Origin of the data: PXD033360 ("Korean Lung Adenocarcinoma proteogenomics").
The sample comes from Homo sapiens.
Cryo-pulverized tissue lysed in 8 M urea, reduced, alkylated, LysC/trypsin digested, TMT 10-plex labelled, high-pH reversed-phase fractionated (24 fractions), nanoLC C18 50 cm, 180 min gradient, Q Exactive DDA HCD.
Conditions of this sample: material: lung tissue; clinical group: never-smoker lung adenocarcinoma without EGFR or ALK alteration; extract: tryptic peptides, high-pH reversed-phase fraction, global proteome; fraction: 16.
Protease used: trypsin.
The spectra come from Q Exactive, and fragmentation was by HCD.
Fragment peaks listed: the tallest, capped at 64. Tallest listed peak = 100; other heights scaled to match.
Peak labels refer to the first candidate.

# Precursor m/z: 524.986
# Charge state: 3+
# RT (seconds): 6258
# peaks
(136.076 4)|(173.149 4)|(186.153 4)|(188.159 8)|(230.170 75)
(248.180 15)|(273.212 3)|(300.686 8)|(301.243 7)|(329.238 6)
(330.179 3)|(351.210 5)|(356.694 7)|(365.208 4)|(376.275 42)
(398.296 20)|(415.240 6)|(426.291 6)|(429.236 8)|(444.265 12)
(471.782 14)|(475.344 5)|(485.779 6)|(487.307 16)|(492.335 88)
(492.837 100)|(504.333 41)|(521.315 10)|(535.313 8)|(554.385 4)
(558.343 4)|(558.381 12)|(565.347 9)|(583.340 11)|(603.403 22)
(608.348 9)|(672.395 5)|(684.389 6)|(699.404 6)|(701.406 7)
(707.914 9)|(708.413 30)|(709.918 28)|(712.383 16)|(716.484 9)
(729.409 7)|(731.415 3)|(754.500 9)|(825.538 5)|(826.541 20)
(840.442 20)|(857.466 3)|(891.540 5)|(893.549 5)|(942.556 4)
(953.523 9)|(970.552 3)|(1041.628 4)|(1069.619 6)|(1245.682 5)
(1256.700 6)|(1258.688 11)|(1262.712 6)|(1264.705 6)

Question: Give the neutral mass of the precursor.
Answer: Result 1571.936 Da; calc: (m/z − 1.00728) × 3.

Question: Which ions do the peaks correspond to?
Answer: 230.170 = intact tag, 300.686 = b3^2, 301.243 = a1, 329.238 = b1, 356.694 = b4-NH3^2, 365.208 = b4^2, 376.275 = y1, 429.236 = b5^2, 444.265 = b2, 485.779 = b6^2, 504.333 = y2, 535.313 = b7^2, 565.347 = y7^2, 583.340 = b3-NH3, 603.403 = y3, 712.383 = b4-NH3, 716.484 = y4, 729.409 = b4, 840.442 = b5-NH3, 857.466 = b5, 942.556 = a6, 953.523 = b6-NH3, 970.552 = b6, 1041.628 = a7, 1069.619 = b7

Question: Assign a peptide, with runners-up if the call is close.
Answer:
1. [+229.1629]-VDREQLVQK[+229.1629]: 99%